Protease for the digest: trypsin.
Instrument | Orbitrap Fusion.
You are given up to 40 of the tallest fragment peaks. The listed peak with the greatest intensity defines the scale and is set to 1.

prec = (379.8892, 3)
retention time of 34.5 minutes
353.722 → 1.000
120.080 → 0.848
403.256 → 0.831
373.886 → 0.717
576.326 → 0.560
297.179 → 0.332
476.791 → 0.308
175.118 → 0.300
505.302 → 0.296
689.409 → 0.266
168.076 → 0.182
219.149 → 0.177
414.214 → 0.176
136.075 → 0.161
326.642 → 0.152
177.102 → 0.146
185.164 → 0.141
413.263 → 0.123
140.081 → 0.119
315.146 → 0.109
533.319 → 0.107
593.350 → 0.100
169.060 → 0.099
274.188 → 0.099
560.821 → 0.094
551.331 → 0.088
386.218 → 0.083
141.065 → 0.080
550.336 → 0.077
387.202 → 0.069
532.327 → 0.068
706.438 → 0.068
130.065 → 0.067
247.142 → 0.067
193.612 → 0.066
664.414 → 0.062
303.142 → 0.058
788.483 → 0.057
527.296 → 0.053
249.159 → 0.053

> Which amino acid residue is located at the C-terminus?
Arginine [R].

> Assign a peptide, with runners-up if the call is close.
QGFVIYRVR
Reliability: 99%

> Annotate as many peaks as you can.
ion	m/z
y_1	175.118
y_2	274.188
y_4	593.350
y_4++	297.179
y_5	706.438
y_5++	353.722
y_6++	403.256
y_7++	476.791
y_8++	505.302
y_3-NH3	413.263
y_4-NH3	576.326
y_5-NH3	689.409
y_6-NH3	788.483
b_2-H2O	168.076
b_2-NH3	169.060
b_3-H2O	315.146
b_4-H2O	414.214
b_5-H2O	527.296
precursor-H2O+++	373.886
internal FV-CO	219.149
internal FV	247.142
internal VIYR	532.327
imm. F	120.080
imm. Y	136.075

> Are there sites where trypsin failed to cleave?
Missed sites: 1, after R7.